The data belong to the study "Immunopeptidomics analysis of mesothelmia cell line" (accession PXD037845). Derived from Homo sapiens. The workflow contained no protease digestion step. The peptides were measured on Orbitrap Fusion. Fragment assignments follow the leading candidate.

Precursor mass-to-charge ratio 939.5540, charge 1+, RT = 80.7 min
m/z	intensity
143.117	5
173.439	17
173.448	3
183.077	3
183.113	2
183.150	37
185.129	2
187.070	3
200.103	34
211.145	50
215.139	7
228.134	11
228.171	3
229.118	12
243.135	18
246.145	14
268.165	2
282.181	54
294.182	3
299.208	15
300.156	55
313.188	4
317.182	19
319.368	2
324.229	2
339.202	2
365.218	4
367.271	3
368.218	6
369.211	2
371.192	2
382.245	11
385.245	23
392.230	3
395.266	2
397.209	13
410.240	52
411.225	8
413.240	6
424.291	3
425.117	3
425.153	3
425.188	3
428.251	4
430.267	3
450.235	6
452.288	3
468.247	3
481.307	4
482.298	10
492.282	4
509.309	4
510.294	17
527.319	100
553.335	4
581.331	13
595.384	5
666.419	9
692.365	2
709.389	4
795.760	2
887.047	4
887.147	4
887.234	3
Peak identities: 246.145 -> y2+, 317.182 -> y3+, 430.267 -> y4+, 527.319 -> y5+, 243.135 -> b2+, 300.156 -> b3+, 413.240 -> b4+, 510.294 -> b5+, 228.134 -> y2-H2O+, 492.282 -> b5-H2O+, 215.139 -> a2+, 385.245 -> a4+, 482.298 -> a5+, 268.165 -> internal-GIP, 282.181 -> internal-PLA, 313.188 -> internal-LAQ, 324.229 -> internal-IPL, 395.266 -> internal-IPLA, 397.209 -> internal-EGIP, 410.240 -> internal-PLAQ
Best match: LEGIPLAQV
Match confidence: firm, 99%
Monoisotopic mass: 938.5437 Da | Error: +3.2 ppm | Explained intensity: 56% | Cleavages seen: 6 of 8 | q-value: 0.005 | Neutral mass: 938.547 Da